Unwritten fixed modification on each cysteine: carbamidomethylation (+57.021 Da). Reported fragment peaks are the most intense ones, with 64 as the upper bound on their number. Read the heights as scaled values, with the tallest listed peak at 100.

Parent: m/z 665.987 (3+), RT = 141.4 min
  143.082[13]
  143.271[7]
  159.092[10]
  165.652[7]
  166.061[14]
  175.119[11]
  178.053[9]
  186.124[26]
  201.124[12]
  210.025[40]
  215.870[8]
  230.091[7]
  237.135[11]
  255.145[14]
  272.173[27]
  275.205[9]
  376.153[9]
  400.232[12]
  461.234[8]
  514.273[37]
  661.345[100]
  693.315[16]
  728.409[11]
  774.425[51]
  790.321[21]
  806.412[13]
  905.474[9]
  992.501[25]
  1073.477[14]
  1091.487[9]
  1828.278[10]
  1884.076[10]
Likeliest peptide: MPWPYDLTSMIFNQPR
Confidence: secure, 99%
Modified residues: none | Elemental formula: C92H134N22O24S2 | Calculated mass: 1994.9383 Da | Intensity explained: 60% | Backbone bonds with an ion: 9 of 15 | Source protein: 30s ribosomal protein S17-like protein (LtaPh_3538600, A0A640KTH7) | Position in protein: 74-89 | Species: Leishmania tarentolae
Marked peaks:
159.092,imm W
175.119,y1
255.145,y2-NH3
272.173,y2
376.153,int PYD
400.232,y3
514.273,y4
661.345,y5
774.425,y6
790.321,b6
905.474,y7
992.501,y8
1073.477,b9-H2O
1091.487,b9

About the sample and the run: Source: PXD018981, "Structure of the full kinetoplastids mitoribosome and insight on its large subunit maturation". Species in the dataset: Leishmania tarentolae and Trypanosoma cruzi cruzi. The digesting enzyme was trypsin. The measurements were made on Q Exactive.